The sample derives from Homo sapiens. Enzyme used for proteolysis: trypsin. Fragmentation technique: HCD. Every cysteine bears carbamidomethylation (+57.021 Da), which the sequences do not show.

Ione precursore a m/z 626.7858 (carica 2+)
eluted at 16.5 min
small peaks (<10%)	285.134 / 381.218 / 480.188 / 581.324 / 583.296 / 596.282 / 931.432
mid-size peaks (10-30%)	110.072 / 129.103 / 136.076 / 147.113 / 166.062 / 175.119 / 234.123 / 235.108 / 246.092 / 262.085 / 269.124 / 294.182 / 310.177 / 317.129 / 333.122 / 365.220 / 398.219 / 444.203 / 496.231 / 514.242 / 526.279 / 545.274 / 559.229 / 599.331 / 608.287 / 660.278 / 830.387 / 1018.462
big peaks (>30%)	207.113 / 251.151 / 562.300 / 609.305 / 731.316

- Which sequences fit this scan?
  AYSTVATN(+0.98)CHK (99%)

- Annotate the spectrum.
  a2 207.113
y6 731.316
imm. H 110.072
imm. Y 136.076
b2 235.108
y9 1018.462
y1 147.113
y1-H2O 129.103
y7 830.387
y5 660.278
y4 559.229
y3 444.203
y8 931.432

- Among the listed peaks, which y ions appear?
  y1, y3, y4, y5, y6, y7, y8 and y9.

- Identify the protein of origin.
  Titin (TTN, Q8WZ42), residues 22924 to 22934.